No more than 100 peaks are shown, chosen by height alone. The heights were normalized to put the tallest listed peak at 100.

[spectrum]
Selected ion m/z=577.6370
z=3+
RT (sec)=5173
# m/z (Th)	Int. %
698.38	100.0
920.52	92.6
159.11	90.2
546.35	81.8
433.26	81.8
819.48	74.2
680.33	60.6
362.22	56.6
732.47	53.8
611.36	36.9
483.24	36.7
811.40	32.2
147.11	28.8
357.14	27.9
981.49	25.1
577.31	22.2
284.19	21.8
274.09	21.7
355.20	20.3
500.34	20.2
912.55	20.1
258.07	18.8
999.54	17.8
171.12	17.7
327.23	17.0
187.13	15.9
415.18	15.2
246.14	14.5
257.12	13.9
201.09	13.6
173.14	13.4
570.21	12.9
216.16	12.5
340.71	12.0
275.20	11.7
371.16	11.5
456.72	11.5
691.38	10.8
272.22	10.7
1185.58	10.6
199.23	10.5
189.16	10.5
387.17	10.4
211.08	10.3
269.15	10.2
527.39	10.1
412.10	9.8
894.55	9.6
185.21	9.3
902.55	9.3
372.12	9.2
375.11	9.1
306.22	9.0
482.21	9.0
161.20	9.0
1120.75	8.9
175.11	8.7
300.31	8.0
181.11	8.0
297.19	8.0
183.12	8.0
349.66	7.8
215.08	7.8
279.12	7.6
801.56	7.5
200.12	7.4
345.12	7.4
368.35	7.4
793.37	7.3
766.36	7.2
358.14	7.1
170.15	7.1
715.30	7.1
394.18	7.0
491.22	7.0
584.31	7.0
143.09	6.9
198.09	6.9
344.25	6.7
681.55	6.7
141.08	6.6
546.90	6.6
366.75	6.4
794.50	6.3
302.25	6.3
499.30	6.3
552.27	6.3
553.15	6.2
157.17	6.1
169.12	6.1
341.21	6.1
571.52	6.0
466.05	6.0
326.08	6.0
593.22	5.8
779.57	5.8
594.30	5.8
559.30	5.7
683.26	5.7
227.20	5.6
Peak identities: 147.11 (y1 +K); 275.20 (y2 +Q); 362.22 (y3 +S); 433.26 (y4 +A); 546.35 (y5 +L); 732.47 (y6 +W); 366.75 (y6 2+); 819.48 (y7 +S); 920.52 (y8 +T); 1120.75 (y10 +SL); 297.19 (b3 +KPA); 412.10 (b4 +D); 483.24 (b5 +A); 611.36 (b6 +Q); 306.22 (b6 2+); 698.38 (b7 +S); 349.66 (b7 2+); 811.40 (b8 +L); 912.55 (b9 +T); 456.72 (b9 2+); 999.54 (b10 +S); 500.34 (b10 2+); 1185.58 (b11 +W); 344.25 (y3-H2O); 902.55 (y8-H2O); 279.12 (b3-H2O); 394.18 (b4-H2O); 680.33 (b7-H2O); 981.49 (b10-H2O); 584.31 (b11-H2O 2+); 269.15 (a3); 159.11 (immonium W)
Candidates:
1) KPADAQSLTSWLASQK | 0.99
Mass error: -6.2 ppm
Share of listed intensity explained: 60%
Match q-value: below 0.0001
Precursor neutral mass: 1729.889 Da
Residues whose order the peaks leave open: K1-A3

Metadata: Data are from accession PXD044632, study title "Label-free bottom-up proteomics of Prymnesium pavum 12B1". Organism of origin: Prymnesium parvum. The sample: strain: 12B1; material: lyophilized cell pellet; extract: tryptic peptides (urea/SDS lysate). The sample was digested using trypsin. Measured on Orbitrap Fusion (HCD). Fragment m/z values are accurate only to about 0.5.